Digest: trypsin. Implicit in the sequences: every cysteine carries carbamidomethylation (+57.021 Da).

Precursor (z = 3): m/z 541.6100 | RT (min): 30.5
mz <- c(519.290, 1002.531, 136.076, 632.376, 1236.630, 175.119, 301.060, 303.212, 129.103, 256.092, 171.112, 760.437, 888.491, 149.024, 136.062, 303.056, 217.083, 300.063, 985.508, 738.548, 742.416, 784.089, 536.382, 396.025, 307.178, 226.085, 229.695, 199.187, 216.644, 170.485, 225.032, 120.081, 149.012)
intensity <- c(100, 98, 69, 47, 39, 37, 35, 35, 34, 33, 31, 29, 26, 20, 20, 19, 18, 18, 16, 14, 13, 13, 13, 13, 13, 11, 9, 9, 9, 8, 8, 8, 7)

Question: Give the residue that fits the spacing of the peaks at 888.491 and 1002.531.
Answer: The residue mass of asparagine (N) is 114.043, which matches the gap of 114.040.

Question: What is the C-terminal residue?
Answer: It is arginine (R).

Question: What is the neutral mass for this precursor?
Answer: Evaluating 3 × (m/z − 1.00728) gives 1621.808 Da.

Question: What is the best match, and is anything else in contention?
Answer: IGSEAYNQQLSEKR
Est. probability: 0.99
Alternatives: none

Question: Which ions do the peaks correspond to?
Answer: 519.290 [y4] | 1002.531 [y8] | 136.076 [imm Y] | 632.376 [y5] | 1236.630 [y10] | 175.119 [y1] | 303.212 [y2] | 171.112 [b2] | 760.437 [y6] | 888.491 [y7] | 217.083 [internal SE] | 985.508 [y8-NH3] | 742.416 [y6-H2O]

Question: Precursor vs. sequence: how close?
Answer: With a calculated m/z of 541.6093, the error comes to +1.3 ppm.

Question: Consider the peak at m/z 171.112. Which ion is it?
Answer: It is b2 at m/z 171.112: the first 2 residues (IG), charge 1+.